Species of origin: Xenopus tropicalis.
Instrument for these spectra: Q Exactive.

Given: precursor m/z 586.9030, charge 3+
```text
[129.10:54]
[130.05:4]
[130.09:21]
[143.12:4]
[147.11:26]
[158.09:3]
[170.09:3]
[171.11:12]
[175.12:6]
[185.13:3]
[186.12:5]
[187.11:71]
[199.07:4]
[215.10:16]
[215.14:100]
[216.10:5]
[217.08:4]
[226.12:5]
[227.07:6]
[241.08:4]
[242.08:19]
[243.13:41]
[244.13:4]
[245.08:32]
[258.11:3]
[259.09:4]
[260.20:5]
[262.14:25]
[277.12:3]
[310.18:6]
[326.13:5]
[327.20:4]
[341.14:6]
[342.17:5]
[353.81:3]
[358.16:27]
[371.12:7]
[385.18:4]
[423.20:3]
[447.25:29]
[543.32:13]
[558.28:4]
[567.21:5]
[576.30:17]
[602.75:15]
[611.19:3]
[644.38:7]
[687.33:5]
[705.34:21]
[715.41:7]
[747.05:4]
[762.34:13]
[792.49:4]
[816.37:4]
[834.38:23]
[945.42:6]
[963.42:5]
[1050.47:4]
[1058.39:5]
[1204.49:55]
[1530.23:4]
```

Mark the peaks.
* 147.11 = y1
* 262.14 = y2
* 447.25 = y4
* 576.30 = y5
* 705.34 = y6
* 834.38 = y7
* 963.42 = y8
* 243.13 = b2
* 358.16 = b3
* 129.10 = y1-H2O
* 130.09 = y1-NH3
* 244.13 = y2-H2O
* 187.11 = y3-NH3(2+)
* 558.28 = y5-H2O
* 687.33 = y6-H2O
* 816.37 = y7-H2O
* 945.42 = y8-H2O
* 1204.49 = y11-H3PO4
* 602.75 = y11-H3PO4(2+)
* 215.14 = a2
* 186.12 = int(GK)
* 215.10 = int(DV)
* 217.08 = int(ED-CO)
* 227.07 = int(ED-H2O)
* 241.08 = int(EE-H2O)
* 245.08 = int(ED)
* 259.09 = int(EE)

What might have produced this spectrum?
IEDVGS[Phospho]DEEEEGKDK
Certainty: almost certain
Alternative assignments: nothing close

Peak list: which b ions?
b2 and b3.

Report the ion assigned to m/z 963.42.
The ion y8 gives the peak at m/z 963.42; it corresponds to the last 8 residues (EEEEGKDK), charge 1+.

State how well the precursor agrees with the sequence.
By calculation the m/z is 586.9033, which means an error of -0.5 ppm.

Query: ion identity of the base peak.
m/z 215.14 is assigned as a2, that is, the first 2 residues (IE), charge 1+, minus CO.